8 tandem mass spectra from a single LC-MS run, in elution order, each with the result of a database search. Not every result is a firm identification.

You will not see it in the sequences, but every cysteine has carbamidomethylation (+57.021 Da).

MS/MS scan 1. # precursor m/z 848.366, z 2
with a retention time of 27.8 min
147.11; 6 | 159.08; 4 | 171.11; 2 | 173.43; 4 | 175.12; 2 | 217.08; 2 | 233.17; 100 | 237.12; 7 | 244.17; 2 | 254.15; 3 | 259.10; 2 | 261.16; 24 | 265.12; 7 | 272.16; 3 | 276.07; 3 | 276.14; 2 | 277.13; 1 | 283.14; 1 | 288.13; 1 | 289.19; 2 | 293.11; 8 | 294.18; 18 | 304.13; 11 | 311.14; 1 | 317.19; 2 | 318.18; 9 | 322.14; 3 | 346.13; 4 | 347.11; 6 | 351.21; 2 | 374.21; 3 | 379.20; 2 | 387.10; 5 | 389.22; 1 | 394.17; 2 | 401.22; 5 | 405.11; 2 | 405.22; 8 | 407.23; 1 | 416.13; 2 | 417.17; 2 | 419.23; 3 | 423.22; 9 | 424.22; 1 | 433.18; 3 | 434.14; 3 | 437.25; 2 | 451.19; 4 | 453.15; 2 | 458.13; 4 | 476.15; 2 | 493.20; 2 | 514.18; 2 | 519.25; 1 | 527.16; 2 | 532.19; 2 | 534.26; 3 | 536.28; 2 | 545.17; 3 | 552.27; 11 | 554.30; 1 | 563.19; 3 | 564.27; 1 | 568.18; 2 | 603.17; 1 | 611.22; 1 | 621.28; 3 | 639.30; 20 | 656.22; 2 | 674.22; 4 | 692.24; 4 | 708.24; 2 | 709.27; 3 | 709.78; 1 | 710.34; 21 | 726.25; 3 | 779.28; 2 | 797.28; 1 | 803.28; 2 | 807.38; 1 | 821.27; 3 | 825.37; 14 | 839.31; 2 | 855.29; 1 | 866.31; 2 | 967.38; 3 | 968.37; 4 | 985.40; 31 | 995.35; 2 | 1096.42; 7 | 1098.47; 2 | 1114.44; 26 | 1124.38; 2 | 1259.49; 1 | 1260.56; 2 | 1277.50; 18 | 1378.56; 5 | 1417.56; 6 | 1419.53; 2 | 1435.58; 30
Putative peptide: FIGTYECDASEEFK, almost certain, 99%
Labelled peaks:
147.11 → y1
159.08 → int GT
171.11 → int IG
217.08 → int SE
233.17 → a2
237.12 → int TY-CO
254.15 → int IGT-H2O
261.16 → b2
265.12 → int TY
272.16 → int IGT
276.07 → int CD
293.11 → int YE
294.18 → y2
304.13 → int GTY-H2O
318.18 → b3
322.14 → int GTY
346.13 → int SEE
387.10 → int ECD-H2O
401.22 → b4-H2O
405.11 → int ECD
405.22 → y3-H2O
419.23 → b4
423.22 → y3
451.19 → int GTYE
453.15 → int YEC
493.20 → y8²⁺
534.26 → y4-H2O
552.27 → y4
639.30 → y5
710.34 → y6
825.37 → y7
967.38 → y8-H2O
985.40 → y8
1096.42 → y9-H2O
1114.44 → y9
1259.49 → y10-H2O
1277.50 → y10
1378.56 → y11
1417.56 → y12-H2O
1435.58 → y12

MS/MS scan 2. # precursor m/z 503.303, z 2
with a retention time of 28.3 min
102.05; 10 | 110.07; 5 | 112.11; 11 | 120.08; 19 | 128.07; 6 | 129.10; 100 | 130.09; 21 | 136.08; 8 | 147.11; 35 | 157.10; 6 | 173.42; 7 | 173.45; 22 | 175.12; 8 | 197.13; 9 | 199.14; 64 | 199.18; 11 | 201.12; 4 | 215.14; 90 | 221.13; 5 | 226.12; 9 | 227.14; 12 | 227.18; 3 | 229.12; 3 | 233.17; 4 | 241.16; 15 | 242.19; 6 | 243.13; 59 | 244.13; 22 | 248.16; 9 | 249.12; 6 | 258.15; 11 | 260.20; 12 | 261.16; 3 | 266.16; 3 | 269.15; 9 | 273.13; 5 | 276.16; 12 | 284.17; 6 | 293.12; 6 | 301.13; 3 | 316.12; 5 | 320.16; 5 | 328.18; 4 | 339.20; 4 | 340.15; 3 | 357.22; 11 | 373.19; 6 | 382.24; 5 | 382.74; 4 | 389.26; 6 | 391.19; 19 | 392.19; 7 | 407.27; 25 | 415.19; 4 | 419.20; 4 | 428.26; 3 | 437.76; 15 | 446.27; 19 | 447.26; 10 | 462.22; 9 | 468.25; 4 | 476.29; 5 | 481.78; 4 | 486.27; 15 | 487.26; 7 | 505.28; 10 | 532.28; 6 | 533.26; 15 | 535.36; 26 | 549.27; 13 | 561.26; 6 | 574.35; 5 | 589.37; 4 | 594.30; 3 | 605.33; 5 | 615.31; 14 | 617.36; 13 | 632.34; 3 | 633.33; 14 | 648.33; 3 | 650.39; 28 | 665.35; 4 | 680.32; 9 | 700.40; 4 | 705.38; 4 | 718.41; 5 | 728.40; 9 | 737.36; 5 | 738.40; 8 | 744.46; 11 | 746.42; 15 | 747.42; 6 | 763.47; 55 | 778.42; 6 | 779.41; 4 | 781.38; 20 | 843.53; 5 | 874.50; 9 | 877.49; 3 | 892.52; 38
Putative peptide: IEIDKFLK, almost certain, 99%
Labelled peaks:
102.05 → Imm-E
120.08 → Imm-F
129.10 → y1-H2O
130.09 → y1-NH3
147.11 → y1
215.14 → a2
242.19 → y2-H2O
243.13 → b2
260.20 → y2
357.22 → int IDK
382.24 → y6²⁺
389.26 → y3-H2O
407.27 → y3
437.76 → y7-H2O²⁺
535.36 → y4
650.39 → y5
728.40 → b6-H2O
763.47 → y6
874.50 → y7-H2O
892.52 → y7

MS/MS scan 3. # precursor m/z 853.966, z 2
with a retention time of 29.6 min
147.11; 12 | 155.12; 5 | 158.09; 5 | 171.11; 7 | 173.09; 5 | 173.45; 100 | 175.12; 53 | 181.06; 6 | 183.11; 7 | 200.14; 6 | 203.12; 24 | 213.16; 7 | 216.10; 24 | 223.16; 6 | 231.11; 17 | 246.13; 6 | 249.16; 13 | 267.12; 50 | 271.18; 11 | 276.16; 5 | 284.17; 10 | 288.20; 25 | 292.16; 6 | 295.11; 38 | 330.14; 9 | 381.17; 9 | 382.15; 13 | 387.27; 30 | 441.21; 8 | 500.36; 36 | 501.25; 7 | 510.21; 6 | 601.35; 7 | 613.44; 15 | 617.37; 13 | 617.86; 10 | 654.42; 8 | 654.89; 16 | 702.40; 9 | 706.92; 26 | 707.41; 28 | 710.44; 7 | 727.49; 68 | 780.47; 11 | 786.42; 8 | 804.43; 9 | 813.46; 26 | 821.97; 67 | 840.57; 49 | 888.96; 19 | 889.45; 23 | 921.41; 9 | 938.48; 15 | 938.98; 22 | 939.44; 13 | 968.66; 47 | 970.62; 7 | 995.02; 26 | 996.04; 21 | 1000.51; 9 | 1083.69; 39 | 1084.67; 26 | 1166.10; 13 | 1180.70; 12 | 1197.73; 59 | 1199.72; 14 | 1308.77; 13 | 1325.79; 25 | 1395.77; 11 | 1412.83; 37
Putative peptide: M(+15.99)FSQNDKINILVIR, almost certain, 99%
Labelled peaks:
158.09 → y1-NH3
175.12 → y1
213.16 → int LV
216.10 → int SQ
231.11 → b2-CH4SO
267.12 → a2
271.18 → y2-NH3
288.20 → y2
295.11 → b2
330.14 → int SQN
382.15 → b3
387.27 → y3
500.36 → y4
613.44 → y5
654.89 → y11-NH3²⁺
706.92 → y12²⁺
727.49 → y6
821.97 → p-CH4SO²⁺
840.57 → y7
968.66 → y8
1083.69 → y9
1180.70 → y10-NH3
1197.73 → y10
1308.77 → y11-NH3
1325.79 → y11
1412.83 → y12

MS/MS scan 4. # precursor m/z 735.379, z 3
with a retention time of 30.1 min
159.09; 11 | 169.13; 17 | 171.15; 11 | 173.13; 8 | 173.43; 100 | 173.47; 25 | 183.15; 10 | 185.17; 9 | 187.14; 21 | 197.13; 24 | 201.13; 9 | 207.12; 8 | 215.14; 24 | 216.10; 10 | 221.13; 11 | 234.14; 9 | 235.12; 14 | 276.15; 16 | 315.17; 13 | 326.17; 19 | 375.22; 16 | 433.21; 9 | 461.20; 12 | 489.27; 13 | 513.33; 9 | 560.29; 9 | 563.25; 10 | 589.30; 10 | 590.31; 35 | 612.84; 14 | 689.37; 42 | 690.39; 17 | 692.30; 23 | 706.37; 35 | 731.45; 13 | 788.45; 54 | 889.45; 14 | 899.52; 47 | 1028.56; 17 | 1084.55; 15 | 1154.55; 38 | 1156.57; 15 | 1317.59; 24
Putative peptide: LTFTPHIDGGDYVVVTNVEK, about even, 45%; or ITFTPHIDGGDYVVVTNVEK, about even, 45%
Labelled peaks (top candidate):
187.14 → a2
197.13 → b2-H2O
215.14 → b2
276.15 → y2
375.22 → y3
489.27 → y4
590.31 → y5
689.37 → y6
788.45 → y7
1154.55 → b11
1317.59 → b12

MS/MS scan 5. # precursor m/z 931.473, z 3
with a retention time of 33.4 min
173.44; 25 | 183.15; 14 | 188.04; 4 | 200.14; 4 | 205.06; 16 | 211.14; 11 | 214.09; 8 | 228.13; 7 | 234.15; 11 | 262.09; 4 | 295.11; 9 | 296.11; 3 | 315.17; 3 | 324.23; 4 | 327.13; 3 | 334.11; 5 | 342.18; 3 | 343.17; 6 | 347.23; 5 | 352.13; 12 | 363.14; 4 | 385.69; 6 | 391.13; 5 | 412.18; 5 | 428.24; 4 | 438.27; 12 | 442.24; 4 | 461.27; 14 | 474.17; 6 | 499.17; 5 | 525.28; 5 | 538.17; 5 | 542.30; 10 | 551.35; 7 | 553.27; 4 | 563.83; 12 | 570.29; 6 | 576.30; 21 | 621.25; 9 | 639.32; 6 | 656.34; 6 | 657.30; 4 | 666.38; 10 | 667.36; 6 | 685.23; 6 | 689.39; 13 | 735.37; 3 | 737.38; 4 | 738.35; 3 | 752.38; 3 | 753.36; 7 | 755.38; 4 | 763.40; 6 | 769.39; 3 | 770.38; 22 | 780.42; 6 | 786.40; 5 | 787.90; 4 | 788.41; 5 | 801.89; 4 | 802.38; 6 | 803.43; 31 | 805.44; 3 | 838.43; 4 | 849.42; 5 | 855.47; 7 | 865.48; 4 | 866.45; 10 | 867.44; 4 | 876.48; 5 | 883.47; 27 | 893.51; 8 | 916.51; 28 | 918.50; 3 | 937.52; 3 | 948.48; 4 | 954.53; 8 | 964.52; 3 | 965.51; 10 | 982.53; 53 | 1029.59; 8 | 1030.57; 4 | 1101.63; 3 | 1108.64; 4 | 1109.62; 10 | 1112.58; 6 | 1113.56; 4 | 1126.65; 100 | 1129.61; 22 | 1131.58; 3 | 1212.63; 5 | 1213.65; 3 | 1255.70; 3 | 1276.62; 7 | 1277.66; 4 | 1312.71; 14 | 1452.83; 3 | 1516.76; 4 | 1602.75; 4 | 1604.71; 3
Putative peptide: KGENLNNLVFM(+15.99)GM(+15.99)GEPLLNIDNLSK, almost certain, 99%
Labelled peaks:
183.15 → int PL-CO
200.14 → int NL-CO
205.06 → int M(+15.99)G
211.14 → int PL
228.13 → int NL
234.15 → y2
262.09 → int GM(+15.99)G
295.11 → int FM(+15.99)
315.17 → b3
324.23 → int PLL
334.11 → int M(+15.99)GE
347.23 → y3
385.69 → b7²⁺
391.13 → int GM(+15.99)GE
412.18 → b4-NH3
438.27 → int PLLN
442.24 → b8²⁺
461.27 → y4
499.17 → int FM(+15.99)GM(+15.99)
542.30 → b5
563.83 → y10²⁺
576.30 → y5
639.32 → b6-NH3
656.34 → b6
689.39 → y6
753.36 → b7-NH3
770.38 → b7
786.40 → y7-NH3
803.43 → y7
855.47 → a8
883.47 → b8
916.51 → y8
964.52 → b9-H2O
965.51 → b9-NH3
982.53 → b9
1029.59 → y9
1108.64 → y10-H2O
1109.62 → y10-NH3
1112.58 → b10-NH3
1126.65 → y10
1129.61 → b10
1255.70 → y11
1312.71 → y12
1516.76 → y14

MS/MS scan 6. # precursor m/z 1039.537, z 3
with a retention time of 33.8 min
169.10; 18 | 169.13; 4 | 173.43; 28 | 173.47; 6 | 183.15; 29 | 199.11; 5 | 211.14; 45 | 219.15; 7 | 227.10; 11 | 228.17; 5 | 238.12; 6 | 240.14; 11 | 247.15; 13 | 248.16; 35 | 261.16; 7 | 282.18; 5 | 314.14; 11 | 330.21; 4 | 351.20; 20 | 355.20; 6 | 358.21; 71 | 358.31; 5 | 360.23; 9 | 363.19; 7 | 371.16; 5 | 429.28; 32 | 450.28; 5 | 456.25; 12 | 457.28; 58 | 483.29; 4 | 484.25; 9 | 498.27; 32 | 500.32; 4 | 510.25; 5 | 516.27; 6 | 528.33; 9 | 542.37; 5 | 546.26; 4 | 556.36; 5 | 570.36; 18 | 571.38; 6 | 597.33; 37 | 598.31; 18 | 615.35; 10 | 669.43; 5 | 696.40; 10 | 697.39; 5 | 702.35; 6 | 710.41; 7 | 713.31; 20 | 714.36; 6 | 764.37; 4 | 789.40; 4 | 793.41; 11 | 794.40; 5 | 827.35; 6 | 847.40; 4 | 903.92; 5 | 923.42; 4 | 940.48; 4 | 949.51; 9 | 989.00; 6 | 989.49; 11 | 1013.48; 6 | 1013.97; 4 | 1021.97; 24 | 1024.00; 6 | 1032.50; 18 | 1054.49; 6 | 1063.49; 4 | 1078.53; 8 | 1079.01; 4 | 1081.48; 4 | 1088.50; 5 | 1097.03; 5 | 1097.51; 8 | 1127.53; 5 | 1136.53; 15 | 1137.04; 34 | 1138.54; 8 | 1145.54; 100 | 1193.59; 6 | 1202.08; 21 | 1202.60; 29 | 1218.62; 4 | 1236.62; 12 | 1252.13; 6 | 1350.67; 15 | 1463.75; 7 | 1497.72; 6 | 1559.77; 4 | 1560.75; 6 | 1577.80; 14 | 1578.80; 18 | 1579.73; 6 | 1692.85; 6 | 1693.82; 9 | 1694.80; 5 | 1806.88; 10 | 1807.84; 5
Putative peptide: VSAPLFVIPESGLNDNLNGTERPVSFDTK, almost certain, 99%
Labelled peaks:
169.10 → b2-H2O
183.15 → int PL-CO
199.11 → int PE-CO
211.14 → int PL
219.15 → int FV-CO
227.10 → int PE
240.14 → b3-H2O
247.15 → int FV
248.16 → y2
261.16 → int LF
282.18 → int APL
314.14 → int PES
355.20 → b4
358.21 → int PLF
360.23 → int LFV
363.19 → y3
371.16 → int PESG
450.28 → b5-H2O
457.28 → int PLFV
510.25 → y4
546.26 → int PVSFD
597.33 → b6-H2O
615.35 → b6
696.40 → b7-H2O
789.40 → y14²⁺
793.41 → y7
903.92 → y16²⁺
949.51 → y8
989.00 → y18²⁺
1024.00 → y19-NH3²⁺
1032.50 → y19²⁺
1078.53 → y9
1088.50 → y20-NH3²⁺
1097.03 → y20²⁺
1136.53 → y21-H2O²⁺
1137.04 → y21-NH3²⁺
1145.54 → y21²⁺
1193.59 → y22-NH3²⁺
1202.08 → y22²⁺
1202.60 → b23-NH3²⁺
1218.62 → y11-H2O
1236.62 → y11
1252.13 → b24-NH3²⁺
1350.67 → y12
1463.75 → y13
1559.77 → y14-H2O
1560.75 → y14-NH3
1577.80 → y14
1578.80 → y14 13C
1692.85 → y15
1806.88 → y16

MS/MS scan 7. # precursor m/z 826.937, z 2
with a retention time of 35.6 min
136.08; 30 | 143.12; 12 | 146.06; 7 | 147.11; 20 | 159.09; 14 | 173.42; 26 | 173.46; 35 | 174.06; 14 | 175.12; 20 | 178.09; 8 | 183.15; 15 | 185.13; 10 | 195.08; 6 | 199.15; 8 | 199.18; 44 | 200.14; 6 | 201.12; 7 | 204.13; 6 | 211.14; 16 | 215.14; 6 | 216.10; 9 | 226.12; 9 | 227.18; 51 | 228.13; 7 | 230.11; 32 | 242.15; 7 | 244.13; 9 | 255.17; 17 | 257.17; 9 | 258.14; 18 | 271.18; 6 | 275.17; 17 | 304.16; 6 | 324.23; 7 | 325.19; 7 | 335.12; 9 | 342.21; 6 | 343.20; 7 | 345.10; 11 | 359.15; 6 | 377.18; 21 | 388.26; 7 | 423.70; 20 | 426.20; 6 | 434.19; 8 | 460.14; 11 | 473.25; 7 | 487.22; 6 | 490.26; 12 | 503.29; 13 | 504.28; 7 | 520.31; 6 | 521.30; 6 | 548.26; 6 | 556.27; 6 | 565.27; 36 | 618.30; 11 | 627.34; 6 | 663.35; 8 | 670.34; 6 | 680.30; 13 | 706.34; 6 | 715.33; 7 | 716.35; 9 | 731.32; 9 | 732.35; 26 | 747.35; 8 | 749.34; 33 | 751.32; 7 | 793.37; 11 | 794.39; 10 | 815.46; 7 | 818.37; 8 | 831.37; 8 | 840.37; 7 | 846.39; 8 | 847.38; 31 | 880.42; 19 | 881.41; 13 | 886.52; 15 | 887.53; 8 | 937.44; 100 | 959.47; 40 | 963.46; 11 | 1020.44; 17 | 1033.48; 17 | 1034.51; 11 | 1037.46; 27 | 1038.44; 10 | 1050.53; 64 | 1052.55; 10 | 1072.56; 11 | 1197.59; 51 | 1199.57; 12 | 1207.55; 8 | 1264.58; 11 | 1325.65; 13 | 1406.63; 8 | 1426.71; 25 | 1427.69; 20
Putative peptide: IITQFLGSLDNFER, almost certain, 99%
Labelled peaks:
175.12 → y1
199.18 → a2
227.18 → b2
258.14 → int LGS
304.16 → y2
377.18 → int TQF
565.27 → y4
680.30 → y5
880.42 → y7
937.44 → y8
1033.48 → y9-NH3
1050.53 → y9
1197.59 → y10
1325.65 → y11
1426.71 → y12
Probable co-eluting peptide: DKWGDFPIIAAGGIWDNDDIQK (3+, m/z 825.41): y1 147.11, y2 275.17, y4 503.29, y6 732.35, y7 847.38, b8 959.47

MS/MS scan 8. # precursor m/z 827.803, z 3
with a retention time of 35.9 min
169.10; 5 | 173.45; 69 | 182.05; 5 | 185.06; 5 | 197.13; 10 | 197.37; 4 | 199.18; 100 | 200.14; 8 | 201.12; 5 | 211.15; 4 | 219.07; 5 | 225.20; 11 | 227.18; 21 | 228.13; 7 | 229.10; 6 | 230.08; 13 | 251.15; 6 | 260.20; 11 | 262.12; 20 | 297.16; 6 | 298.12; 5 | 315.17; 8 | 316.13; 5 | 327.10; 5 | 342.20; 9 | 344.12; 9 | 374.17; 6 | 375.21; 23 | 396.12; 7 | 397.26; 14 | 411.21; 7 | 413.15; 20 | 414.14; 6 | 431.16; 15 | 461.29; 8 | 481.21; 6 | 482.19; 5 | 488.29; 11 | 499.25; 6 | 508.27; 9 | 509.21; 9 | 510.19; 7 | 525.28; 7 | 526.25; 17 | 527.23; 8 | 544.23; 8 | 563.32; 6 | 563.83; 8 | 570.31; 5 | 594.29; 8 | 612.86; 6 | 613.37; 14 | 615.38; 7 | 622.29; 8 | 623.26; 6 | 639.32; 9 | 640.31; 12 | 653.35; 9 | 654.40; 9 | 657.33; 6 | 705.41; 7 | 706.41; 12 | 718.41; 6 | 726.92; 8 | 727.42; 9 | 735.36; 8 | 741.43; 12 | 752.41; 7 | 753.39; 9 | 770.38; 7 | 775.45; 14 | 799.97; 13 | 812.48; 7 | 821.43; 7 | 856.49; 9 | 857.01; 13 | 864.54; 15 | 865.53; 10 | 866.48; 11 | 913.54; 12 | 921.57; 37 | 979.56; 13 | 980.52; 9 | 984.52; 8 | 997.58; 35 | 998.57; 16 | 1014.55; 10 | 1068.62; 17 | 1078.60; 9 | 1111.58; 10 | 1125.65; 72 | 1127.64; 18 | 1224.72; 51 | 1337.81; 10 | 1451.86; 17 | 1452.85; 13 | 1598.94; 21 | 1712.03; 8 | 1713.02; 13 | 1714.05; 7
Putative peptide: LIDNNSIIFNIVGFGPLKEHLK, almost certain, 99%
Labelled peaks:
199.18 → a2
227.18 → b2
260.20 → y2
262.12 → int GFG
297.16 → int NSI-H2O
315.17 → int NSI
316.13 → int NNS
342.20 → b3
344.12 → int DNN
375.21 → int IFN
397.26 → y3
461.29 → y8²⁺
488.29 → int IIFN
563.32 → y10²⁺
563.83 → y10²⁺ 13C
612.86 → y11²⁺
639.32 → b6-H2O
640.31 → b6-NH3
654.40 → y5
657.33 → b6
752.41 → b7-H2O
753.39 → b7-NH3
799.97 → y14²⁺
864.54 → y7
866.48 → b8-NH3
921.57 → y8
1068.62 → y9
1125.65 → y10
1224.72 → y11
1337.81 → y12
1451.86 → y13
1598.94 → y14
1712.03 → y15
1713.02 → y15 13C

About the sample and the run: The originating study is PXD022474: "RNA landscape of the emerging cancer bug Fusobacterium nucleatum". Species sampled: Fusobacterium nucleatum subsp. nucleatum ATCC 23726. The study maps the RNA landscape of Fusobacterium nucleatum and tests the regulatory sRNA FoxI by proteomics. Total protein or outer membrane fractions were analysed from bacteria carrying an empty vector, a FoxI overexpression plasmid, or a plasmid expressing the mutant FoxI-3C, with a gel region of interest analysed. The proteins underwent trypsin digestion. Data were collected with HCD fragmentation on Orbitrap Fusion.